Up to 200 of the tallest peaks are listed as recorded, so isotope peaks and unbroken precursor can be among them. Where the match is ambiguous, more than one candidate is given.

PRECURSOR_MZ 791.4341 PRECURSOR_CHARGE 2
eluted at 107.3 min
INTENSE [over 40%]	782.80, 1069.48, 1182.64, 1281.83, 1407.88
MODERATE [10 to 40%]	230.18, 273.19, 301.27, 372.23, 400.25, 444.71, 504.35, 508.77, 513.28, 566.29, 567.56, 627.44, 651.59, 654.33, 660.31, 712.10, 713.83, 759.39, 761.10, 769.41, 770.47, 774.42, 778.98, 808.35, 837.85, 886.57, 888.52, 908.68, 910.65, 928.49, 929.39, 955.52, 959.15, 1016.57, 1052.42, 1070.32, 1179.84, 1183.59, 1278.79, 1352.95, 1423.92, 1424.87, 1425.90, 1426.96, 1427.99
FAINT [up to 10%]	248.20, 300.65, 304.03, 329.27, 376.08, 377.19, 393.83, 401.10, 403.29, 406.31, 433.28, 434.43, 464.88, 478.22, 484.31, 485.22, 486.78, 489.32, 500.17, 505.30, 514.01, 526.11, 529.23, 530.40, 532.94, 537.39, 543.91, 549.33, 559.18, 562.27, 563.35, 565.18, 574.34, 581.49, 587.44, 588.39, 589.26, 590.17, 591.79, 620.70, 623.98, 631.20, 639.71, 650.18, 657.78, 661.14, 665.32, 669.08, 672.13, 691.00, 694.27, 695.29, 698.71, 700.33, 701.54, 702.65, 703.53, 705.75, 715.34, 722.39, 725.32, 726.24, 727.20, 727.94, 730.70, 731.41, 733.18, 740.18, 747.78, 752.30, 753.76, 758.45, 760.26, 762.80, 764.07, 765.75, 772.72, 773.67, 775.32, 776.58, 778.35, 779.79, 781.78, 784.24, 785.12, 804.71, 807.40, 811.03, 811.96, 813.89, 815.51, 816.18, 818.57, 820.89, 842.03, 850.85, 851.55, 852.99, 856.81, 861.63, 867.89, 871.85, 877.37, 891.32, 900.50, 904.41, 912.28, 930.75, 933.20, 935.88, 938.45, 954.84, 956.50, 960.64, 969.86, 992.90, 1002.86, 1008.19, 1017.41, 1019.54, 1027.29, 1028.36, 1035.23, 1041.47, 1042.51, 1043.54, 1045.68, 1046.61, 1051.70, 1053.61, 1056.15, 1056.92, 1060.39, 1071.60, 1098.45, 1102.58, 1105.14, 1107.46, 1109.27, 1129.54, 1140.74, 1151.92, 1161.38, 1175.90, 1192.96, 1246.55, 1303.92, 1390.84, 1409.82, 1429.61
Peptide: [TMT6plex]-AVLNFNQYVER
Confidence in the match: firm, 99%
Alternative assignments: nothing close
PTMs: a TMT 6/10/11-plex tag on the N-terminus | Molecular formula: C69[13C]4H113N18[15N]O20 | Precursor mass error: +1.4 ppm | Intensity explained: 32% | Bonds covered: 10 of 10 | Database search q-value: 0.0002 | Order taken from the database: none
Assignments:
403.29 y3
566.29 y4
694.27 y5
808.35 y6
955.52 y7
1069.48 y8
1182.64 y9
1281.83 y10
301.27 b1
400.25 b2
513.28 b3
627.44 b4
774.42 b5
888.52 b6
1016.57 b7
1278.79 b9
1407.88 b10
938.45 y7-NH3
273.19 a1
372.23 a2
782.80 precursor-H2O(2+)
401.10 b2 iso1
775.32 b5 iso1
956.50 y7 iso1
1017.41 b7 iso1
1070.32 y8 iso1
1183.59 y9 iso1

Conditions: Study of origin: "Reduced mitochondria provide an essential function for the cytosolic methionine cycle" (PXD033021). The sample originates from Paratrimastix pyriformis. Experimental condition: material: cells; tmt channels: differential centrifugation subcellular fractions (LOPIT). Protease for the digest: trypsin. The instrument in this experiment was Orbitrap Fusion; ions were fragmented by CID. MS2 resolution: low (0.5 m/z tolerance).